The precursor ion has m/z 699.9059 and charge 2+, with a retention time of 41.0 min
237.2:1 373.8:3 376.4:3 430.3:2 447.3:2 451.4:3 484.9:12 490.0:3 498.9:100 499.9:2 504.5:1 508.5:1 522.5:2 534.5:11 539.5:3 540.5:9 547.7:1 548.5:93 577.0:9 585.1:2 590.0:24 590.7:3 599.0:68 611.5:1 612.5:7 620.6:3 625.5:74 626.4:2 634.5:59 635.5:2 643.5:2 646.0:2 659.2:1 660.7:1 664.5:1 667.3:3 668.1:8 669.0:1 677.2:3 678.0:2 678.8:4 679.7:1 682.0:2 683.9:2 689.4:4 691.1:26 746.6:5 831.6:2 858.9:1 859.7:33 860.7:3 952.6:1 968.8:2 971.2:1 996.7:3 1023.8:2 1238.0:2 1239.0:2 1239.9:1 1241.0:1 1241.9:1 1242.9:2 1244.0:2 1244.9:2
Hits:
* (tmtpro)-AAGGQGLHVTAL: near certain, 99%
Mods: a TMTpro tag on the N-terminus | Elemental formula: C55[13C]7H104N16[15N]2O18 | Theoretical neutral mass: 1397.7952 Da | Mass error: +1.5 ppm | Backbone bonds with an ion: 8 of 11 | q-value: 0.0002 | Protein's organism: Homo sapiens | Precursor neutral mass: 1397.797 Da
Peak annotations:
b1: 376.4
b8 2+: 498.9
y5: 540.5
b9 2+: 548.5
b10-H2O 2+: 590.0
b10 2+: 599.0
b11-H2O 2+: 625.5
b11 2+: 634.5
b5: 689.4
prec-H2O 2+: 691.1
b6: 746.6
a7: 831.6
b7: 859.7
b7 isotope: 860.7
a8: 968.8
b8: 996.7

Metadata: The biological source of the sample is Homo sapiens. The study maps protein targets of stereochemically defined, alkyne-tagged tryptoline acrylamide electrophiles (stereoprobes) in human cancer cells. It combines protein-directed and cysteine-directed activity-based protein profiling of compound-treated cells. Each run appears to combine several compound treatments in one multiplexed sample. Sample details: strain: Ramos; material: cells. The peptides come from proteins digested with trypsin. The experiment used CID for fragmentation. Expect fragment mass errors of up to 0.5 m/z.